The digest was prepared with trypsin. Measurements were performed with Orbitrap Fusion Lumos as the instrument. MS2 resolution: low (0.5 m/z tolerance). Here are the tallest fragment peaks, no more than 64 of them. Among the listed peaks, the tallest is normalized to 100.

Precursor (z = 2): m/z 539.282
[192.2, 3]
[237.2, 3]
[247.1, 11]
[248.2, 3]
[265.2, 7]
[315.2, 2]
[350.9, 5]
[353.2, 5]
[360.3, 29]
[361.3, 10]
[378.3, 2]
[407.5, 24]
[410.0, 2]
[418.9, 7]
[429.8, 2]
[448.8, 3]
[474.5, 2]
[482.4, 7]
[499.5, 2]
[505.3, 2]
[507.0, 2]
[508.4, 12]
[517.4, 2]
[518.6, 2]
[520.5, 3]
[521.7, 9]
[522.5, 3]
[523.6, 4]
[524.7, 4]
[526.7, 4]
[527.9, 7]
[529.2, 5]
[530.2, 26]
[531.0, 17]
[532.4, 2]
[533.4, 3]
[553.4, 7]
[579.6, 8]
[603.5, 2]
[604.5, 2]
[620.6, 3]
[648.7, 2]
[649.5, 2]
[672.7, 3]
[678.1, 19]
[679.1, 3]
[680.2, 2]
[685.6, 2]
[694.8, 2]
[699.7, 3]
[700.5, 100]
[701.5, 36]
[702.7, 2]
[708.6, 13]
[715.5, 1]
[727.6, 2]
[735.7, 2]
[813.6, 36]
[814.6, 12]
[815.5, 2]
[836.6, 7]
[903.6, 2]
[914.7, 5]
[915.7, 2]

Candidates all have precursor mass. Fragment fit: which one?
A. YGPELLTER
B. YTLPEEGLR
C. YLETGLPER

B

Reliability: very high
Ions assigned:
237.2	a2
247.1	b2-H2O
265.2	b2
350.9	y6++
360.3	b3-H2O
361.3	b3-H2O iso1
378.3	b3
407.5	y7++
530.2	prec-H2O++
603.5	y5
700.5	y6
701.5	y6 iso1
813.6	y7
814.6	y7 iso1
914.7	y8
915.7	y8 iso1